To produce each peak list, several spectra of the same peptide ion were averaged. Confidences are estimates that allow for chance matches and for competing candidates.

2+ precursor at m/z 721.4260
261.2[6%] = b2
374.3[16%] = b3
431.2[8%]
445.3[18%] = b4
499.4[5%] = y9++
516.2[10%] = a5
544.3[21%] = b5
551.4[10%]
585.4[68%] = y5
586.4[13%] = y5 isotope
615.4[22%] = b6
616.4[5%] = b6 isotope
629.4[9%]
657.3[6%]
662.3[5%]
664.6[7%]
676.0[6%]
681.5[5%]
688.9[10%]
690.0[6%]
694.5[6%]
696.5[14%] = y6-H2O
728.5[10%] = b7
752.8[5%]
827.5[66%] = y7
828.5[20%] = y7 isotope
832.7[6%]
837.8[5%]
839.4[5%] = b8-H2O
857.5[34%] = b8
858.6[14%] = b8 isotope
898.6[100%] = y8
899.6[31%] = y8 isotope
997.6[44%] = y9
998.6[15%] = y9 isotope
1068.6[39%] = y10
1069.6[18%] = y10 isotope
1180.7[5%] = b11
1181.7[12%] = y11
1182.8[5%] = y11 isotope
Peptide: M(+15.99)LLAVALEPLLSR
Confidence: 0.99
Modifications: oxidation on M1 | Molecular formula: C65H116N16O18S | Theoretical neutral mass: 1440.8374 Da | Residues whose order the peaks leave open: M1-L2, P9-L11, S12-R13

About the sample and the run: Species sampled: Escherichia coli. The peptide ions were fragmented by CID. MS2 resolution: low (0.5 m/z tolerance).